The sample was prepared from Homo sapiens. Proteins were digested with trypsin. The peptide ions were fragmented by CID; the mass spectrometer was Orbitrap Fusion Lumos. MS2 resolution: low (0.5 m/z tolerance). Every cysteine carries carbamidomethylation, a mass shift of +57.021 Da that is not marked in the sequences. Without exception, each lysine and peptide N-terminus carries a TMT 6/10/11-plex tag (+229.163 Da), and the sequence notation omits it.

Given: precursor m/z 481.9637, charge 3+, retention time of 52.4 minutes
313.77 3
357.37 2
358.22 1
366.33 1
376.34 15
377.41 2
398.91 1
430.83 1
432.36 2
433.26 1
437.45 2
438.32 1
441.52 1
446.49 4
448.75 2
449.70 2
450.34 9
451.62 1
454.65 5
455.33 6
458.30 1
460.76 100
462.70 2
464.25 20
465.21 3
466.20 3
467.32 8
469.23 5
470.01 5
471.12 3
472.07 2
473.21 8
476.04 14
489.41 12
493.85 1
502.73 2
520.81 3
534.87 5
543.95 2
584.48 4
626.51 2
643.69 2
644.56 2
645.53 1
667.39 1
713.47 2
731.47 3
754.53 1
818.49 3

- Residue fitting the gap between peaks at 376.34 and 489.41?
  A difference of 113.07 is observed; it matches leucine or isoleucine (L/I), residue mass 113.08.

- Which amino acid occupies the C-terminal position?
  K (lysine).

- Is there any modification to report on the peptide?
  Yes, this peptide carries oxidation on M4.

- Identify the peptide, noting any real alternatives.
  QIIM[Oxidation]SHLK
How sure: 99%
Other possibilities: none close

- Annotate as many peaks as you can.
  y1 376.34
prec-H2O^3 476.04
y2 489.41
b3 584.48
y3^2 313.77
b5 818.49
b4 731.47
y1 iso1 377.41

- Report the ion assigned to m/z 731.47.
  The peak at m/z 731.47 belongs to b4, i.e. the first 4 residues (QIIM), charge 1+.

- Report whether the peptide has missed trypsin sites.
  Missed sites: 0.